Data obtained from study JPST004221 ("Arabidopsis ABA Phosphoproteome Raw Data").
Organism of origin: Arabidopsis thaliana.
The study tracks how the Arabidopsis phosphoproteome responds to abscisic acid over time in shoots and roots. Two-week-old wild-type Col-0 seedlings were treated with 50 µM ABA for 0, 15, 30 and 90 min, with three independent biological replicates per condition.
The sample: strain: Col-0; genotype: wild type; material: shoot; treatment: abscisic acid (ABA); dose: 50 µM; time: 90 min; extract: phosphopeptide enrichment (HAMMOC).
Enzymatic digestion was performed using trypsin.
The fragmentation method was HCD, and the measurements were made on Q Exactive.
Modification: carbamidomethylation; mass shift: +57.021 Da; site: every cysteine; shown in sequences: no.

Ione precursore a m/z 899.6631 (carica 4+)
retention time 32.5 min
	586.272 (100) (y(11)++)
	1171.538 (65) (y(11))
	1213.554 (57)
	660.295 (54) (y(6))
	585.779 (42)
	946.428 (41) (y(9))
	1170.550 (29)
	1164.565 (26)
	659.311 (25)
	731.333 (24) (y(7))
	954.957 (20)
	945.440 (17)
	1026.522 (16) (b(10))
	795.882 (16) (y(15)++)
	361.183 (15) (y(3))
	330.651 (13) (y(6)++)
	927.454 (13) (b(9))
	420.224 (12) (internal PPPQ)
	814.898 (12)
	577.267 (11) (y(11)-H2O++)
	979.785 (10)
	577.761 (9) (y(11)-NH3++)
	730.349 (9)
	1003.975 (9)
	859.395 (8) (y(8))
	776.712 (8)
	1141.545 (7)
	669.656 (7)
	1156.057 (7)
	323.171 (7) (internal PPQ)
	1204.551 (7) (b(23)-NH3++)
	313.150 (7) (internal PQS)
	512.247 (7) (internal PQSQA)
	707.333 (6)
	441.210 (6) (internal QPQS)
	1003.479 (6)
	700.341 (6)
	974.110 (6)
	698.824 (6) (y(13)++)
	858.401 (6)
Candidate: KPVQSENGSVNGNT[Phospho]SKPNSPPPQPQSQAPSN[Deamidated]GER
ID confidence: 85%
Modifications: phosphorylation on T14 and deamidation on N31
Formula: C144H232N47O59P
Precursor error: -2.9 ppm
Backbone bonds with an ion: 10 of 33
Protein match: CBS domain-containing protein CBSCBSPB3 (CBSCBSPB3, Q9LF97)
Protein's organism: Arabidopsis thaliana
Precursor neutral mass: 3594.623 Da
Order not shown by the fragments: K1-S9, N11-S19, P22-Q23, P24-Q25, P29-N31, G32-R34